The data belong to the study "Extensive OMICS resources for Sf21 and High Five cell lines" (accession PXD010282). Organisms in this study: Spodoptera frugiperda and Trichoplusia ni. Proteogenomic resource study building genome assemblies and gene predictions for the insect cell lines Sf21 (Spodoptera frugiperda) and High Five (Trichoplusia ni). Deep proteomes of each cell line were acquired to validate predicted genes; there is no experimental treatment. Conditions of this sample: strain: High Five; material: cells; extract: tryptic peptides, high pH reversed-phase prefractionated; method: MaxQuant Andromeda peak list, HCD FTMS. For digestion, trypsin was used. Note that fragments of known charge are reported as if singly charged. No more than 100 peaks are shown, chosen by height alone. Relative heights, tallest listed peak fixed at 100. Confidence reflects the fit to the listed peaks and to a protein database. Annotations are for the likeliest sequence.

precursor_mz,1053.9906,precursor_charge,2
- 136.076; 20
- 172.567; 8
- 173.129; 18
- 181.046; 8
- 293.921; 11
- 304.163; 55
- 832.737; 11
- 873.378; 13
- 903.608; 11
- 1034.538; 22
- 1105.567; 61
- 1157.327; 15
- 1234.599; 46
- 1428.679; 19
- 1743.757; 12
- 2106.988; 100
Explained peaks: 304.163 y2 +ER, 1034.538 y8, 1105.567 y9 +A, 1234.599 y10 +E, 1428.679 y12 +GH, 873.378 b8, 173.129 a2, 2106.988 prec, 136.076 Y immonium
First choice: SIYEGEGHEAFVQQLDER [good, 90%]
Molecular formula: C91H135N25O33
Matched intensity: 82%
Bond coverage: 5 of 17